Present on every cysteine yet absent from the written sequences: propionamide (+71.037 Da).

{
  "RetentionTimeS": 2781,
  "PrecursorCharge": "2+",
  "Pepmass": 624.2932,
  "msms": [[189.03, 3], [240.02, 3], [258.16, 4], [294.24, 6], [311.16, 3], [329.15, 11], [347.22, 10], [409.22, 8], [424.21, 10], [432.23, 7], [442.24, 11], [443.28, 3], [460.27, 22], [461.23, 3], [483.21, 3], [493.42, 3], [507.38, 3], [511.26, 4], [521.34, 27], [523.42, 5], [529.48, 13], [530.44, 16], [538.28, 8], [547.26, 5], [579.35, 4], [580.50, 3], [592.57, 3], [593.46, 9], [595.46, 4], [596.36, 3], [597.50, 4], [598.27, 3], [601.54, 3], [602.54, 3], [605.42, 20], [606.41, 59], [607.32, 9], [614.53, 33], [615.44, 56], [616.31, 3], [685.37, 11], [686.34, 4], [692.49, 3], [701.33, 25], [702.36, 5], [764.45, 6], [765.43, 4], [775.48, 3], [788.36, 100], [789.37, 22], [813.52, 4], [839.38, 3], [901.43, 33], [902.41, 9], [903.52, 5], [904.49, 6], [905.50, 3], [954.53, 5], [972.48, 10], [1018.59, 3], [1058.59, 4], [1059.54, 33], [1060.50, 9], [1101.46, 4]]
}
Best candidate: STSAISYEDFK
Probability: 99%
Modified residues: none
Elemental formula: C55H82N12O21
Monoisotopic mass: 1246.5717 Da
Intensity explained: 63%
Bonds covered: 9 of 10
Organism: Clostridioides difficile
Neutral mass: 1246.572 Da
Peak annotations:
m/z 189.03: b2
m/z 258.16: b3-H2O
m/z 294.24: y2
m/z 329.15: b4-H2O
m/z 347.22: b4
m/z 409.22: y3
m/z 432.23: a5
m/z 442.24: b5-H2O
m/z 443.28: b5-H2O isotope
m/z 460.27: b5
m/z 461.23: b5 isotope
m/z 521.34: y4-NH3 or y9-H2O²⁺
m/z 530.44: y9²⁺
m/z 538.28: y4
m/z 547.26: b6
m/z 615.44: precursor-H2O²⁺
m/z 692.49: b7-H2O
m/z 701.33: y5
m/z 702.36: y5 isotope
m/z 788.36: y6
m/z 789.37: y6 isotope
m/z 839.38: b8
m/z 901.43: y7
m/z 902.41: y7 isotope
m/z 972.48: y8
m/z 1059.54: y9
m/z 1060.50: y9 isotope
m/z 1101.46: b10

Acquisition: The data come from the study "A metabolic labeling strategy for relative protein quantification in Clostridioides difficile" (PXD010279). Sample source (organism): Clostridioides difficile 630. The study establishes 15N metabolic labeling for relative protein quantification in Clostridioides difficile 630Δerm. Cytosolic proteomes of cells grown in complex medium (BHI) and two minimal media (CDMM, CDCM), harvested in late exponential and early stationary phase in biological triplicates, were spiked with a 15N-labelled heavy standard and compared with label-free quantification (NSAF, LFQ). Digested with trypsin. Fragment spectra were generated by CID and measured on LTQ Orbitrap Velos. Expect fragment mass errors of up to 0.5 m/z.